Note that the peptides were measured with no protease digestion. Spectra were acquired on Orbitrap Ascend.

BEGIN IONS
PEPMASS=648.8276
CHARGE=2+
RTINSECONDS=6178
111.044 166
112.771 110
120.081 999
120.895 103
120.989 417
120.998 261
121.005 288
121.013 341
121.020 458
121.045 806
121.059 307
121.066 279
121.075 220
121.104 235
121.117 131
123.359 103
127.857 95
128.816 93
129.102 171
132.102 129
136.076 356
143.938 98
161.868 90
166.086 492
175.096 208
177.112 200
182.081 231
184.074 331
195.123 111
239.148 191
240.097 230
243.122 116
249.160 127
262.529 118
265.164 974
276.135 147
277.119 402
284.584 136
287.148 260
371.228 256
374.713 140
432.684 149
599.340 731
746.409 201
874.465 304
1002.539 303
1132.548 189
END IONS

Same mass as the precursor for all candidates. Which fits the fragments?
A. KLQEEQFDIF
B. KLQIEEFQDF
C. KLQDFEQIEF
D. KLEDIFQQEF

Choose D, KLEDIFQQEF.

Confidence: 0.99
Assignments: imm F 120.081; b5 599.340; y1 166.086; y2-H2O 277.119; b7 874.465; b3 371.228; b6 746.409